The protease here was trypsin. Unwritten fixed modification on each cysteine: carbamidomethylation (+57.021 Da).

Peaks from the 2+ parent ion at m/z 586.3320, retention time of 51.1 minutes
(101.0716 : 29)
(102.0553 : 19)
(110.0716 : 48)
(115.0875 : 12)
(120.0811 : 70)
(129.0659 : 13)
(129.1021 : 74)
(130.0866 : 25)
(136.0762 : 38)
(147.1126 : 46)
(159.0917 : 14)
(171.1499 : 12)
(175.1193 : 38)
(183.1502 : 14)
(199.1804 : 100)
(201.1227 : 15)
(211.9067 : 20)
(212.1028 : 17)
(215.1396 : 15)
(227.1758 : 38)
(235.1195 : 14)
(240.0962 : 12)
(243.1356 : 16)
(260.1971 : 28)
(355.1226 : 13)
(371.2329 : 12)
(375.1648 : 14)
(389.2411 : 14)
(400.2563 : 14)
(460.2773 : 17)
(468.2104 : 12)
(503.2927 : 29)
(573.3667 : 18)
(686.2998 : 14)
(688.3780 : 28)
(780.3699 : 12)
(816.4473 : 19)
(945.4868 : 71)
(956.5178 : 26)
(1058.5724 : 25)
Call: ILEQDLAELK (99%)
PTMs: none
Chemical formula: C52H90N12O18
Calculated monoisotopic mass: 1170.6496 Da
Explained intensity: 53%
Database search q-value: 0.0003
Precursor neutral mass: 1170.649 Da
Order not fixed by the main ion series: Q4-D5
Peaks accounted for: Q immonium 101.0716; E immonium 102.0553; y1-H2O+ 129.1021; y1-NH3+ 130.0866; y1+ 147.1126; a2+ 199.1804; int. LE-CO 215.1396; b2+ 227.1758; int. LE 243.1356; y2+ 260.1971; y3-H2O+ 371.2329; y3+ 389.2411; y4+ 460.2773; y5+ 573.3667; y7+ 816.4473; y8+ 945.4868; y9+ 1058.5724